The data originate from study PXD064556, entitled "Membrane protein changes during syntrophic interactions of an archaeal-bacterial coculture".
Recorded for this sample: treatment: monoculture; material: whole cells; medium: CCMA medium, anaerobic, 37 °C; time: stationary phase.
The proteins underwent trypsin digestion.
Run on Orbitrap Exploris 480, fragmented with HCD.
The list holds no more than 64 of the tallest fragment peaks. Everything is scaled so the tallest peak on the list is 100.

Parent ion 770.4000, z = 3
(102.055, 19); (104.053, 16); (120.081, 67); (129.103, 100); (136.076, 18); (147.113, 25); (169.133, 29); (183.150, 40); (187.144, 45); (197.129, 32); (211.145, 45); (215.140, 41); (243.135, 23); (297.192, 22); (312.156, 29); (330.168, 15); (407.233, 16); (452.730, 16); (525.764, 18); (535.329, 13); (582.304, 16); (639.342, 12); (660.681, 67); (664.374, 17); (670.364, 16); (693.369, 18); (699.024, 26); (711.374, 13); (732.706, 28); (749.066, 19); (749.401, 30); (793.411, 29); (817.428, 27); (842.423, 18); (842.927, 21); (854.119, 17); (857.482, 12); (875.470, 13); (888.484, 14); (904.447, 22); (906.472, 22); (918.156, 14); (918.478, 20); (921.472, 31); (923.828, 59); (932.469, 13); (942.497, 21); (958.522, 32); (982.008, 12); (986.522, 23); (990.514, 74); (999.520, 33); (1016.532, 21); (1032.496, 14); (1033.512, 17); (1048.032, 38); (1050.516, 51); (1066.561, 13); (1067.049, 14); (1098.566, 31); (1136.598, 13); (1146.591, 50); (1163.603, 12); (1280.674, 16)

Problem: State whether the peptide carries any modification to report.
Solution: Yes. Present: oxidation on M17.

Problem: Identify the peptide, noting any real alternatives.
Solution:
1. ITDPAKLMEFIEQEEKM(ox)LK	near certain, 99%

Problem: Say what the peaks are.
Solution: 102.06 (immonium E); 104.05 (immonium M); 120.08 (immonium F); 129.10 (y1-H2O); 147.11 (y1); 187.14 (a2); 197.13 (b2-H2O); 215.14 (b2); 243.14 (int. IE); 297.19 (int. PAK); 312.16 (b3-H2O); 330.17 (b3); 407.23 (y3); 452.73 (y7-NH3++); 525.76 (y8++); 535.33 (y4); 582.30 (y9++); 660.68 (y16+++); 664.37 (y5); 670.36 (int. PAKLME); 699.02 (y17+++); 732.71 (y18+++); 749.07 (prec-CH4SO+++); 749.40 (prec-CH4SO+++ M+1); 793.41 (y6); 842.42 (y13++); 842.93 (y13++ M+1); 904.45 (y7-NH3); 906.47 (y14++); 921.47 (y7); 958.52 (y16-CH4SO++); 982.01 (y16-NH3++); 986.52 (y8-CH4SO); 990.51 (y16++); 999.52 (b9); 1032.50 (y8-H2O); 1048.03 (y17++); 1050.52 (y8); 1146.59 (b10); 1163.60 (y9)